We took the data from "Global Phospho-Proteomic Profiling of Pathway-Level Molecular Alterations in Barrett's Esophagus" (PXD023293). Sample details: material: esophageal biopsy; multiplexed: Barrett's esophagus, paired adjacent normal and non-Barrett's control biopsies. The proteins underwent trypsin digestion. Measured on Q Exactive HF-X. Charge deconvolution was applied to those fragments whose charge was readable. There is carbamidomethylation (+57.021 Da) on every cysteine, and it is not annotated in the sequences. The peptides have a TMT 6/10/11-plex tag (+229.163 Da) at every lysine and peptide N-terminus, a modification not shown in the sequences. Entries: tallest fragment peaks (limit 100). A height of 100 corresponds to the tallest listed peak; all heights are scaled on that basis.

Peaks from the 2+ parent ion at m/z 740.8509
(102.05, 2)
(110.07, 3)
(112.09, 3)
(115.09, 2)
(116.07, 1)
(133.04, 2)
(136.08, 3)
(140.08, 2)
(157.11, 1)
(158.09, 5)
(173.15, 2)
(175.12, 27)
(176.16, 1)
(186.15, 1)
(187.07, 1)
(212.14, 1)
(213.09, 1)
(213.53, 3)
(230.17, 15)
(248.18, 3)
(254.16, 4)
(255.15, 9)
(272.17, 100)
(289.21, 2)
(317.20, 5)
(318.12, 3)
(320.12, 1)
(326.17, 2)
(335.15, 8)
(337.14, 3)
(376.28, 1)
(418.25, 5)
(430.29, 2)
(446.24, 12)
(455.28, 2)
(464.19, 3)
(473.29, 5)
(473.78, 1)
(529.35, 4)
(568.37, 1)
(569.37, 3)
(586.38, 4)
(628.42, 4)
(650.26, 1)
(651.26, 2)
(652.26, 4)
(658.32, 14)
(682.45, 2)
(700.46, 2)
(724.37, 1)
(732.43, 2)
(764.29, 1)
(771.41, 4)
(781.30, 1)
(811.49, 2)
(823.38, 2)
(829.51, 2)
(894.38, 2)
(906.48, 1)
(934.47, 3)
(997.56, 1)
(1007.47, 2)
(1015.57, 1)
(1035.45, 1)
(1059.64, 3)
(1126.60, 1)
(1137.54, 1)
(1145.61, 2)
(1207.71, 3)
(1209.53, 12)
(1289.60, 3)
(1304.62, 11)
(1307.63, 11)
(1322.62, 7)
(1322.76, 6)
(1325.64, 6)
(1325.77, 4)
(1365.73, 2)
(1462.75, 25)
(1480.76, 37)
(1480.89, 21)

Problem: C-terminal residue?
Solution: R = arginine.

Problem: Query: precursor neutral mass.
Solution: 1479.687 Da, the result of (m/z minus 1.00728) times 2.

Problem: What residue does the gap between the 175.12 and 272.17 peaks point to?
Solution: The distance between the peaks is 97.05, which fits the residue mass of proline (P), 97.05.

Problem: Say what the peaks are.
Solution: y1+ at 175.12 | y2+ at 272.17 | y6+ at 823.38 | y8+ at 1035.45 | b1+ at 317.20 | b2+ at 446.24 | b4+ at 658.32 | b5+ at 771.41 | b6+ at 934.47 | b8+ at 1209.53 | y1-H2O+ at 157.11 | y1-NH3+ at 158.09 | y2-H2O+ at 254.16 | y2-NH3+ at 255.15 | a1+ at 289.21 | a2+ at 418.25 | a6+ at 906.48 | internal-PD at 213.09 | internal-PDL at 326.17 | internal-PDLYCD at 764.29 | Imm-E at 102.05 | Imm-R-NH3 at 112.09 | Imm-C(cam) at 133.04 | Imm-Y at 136.08 | cleaved tag at 230.17

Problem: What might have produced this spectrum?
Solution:
* SEPDLYCDPR (prob. 99%)

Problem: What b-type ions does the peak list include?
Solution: b1, b2, b4, b5, b6 and b8.

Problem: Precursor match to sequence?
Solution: m/z (calc) = 740.8506; error = +0.4 ppm.